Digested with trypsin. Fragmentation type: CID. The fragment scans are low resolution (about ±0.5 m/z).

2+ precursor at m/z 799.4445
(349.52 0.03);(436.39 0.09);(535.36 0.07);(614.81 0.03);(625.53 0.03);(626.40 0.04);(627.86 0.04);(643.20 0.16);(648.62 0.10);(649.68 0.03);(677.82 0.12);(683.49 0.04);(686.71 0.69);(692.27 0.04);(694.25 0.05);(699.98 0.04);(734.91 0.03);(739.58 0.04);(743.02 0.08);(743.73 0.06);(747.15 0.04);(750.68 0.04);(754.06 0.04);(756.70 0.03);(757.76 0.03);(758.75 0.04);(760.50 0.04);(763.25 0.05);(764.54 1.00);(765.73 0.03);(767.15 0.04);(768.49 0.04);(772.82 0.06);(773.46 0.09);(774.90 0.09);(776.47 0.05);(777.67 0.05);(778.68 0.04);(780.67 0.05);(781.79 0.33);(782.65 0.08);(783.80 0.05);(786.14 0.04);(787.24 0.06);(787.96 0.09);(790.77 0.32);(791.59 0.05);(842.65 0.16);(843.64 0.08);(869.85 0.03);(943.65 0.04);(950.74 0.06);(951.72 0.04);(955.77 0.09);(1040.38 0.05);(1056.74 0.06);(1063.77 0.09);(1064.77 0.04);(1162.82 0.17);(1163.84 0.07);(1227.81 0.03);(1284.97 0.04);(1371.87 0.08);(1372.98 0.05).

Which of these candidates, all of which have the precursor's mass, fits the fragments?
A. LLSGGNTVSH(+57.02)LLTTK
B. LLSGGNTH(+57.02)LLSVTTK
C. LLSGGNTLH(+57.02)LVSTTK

LLSGGNTLH(+57.02)LVSTTK (C).

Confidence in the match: 90%
Labelled peaks:
| m/z | ion |
|---|---|
| 436.39 | y4 |
| 535.36 | y5 |
| 648.62 | y6 |
| 842.65 | y7 |
| 955.77 | y8 |
| 1056.74 | y9 |
| 1227.81 | y11 |
| 1284.97 | y12 |
| 643.20 | y12++ |
| 1371.87 | y13 |
| 686.71 | y13++ |
| 743.02 | y14++ |
| 756.70 | b8 |
| 950.74 | b9 |
| 1063.77 | b10 |
| 1162.82 | b11 |
| 626.40 | b7-NH3 |
| 739.58 | b8-NH3 |
| 790.77 | parent-H2O++ |
| 649.68 | y6 isotope |
| 843.64 | y7 isotope |
| 951.72 | b9 isotope |
| 1064.77 | b10 isotope |
| 1163.84 | b11 isotope |
| 1372.98 | y13 isotope |